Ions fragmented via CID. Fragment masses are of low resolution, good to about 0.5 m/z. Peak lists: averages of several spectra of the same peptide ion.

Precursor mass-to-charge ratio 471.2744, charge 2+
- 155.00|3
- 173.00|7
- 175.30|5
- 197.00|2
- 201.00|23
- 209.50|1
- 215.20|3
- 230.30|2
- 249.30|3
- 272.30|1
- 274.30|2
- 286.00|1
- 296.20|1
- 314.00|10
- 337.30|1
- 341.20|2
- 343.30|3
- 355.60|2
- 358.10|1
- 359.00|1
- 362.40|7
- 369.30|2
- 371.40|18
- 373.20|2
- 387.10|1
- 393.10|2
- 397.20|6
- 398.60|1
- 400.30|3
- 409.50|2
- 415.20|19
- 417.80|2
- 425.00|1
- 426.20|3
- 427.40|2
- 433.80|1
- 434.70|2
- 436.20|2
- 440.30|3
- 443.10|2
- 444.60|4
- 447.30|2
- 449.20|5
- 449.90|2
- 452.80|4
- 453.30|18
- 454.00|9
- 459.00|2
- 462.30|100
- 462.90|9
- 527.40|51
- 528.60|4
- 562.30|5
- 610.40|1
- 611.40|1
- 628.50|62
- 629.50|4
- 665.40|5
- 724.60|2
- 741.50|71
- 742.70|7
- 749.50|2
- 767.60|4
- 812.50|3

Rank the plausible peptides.
AELTGPVVR
Probability: 99%

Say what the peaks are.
{"462.30": "parent-H2O++", "741.50": "y7+", "628.50": "y6+", "527.40": "y5+", "201.00": "b2+", "415.20": "b4+", "453.30": "y4-NH3+", "371.40": "y7++", "314.00": "b3+", "173.00": "a2+", "397.20": "b4-H2O+", "175.30": "y1+", "528.60": "y5+ isotope", "629.50": "y6+ isotope", "767.60": "b8+", "274.30": "y2+"}

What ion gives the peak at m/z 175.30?
m/z 175.30 is assigned as y1+, that is, the last residue (R), charge 1+.

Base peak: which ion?
What appears at m/z 462.30 is parent-H2O++, namely the whole peptide after loss of water.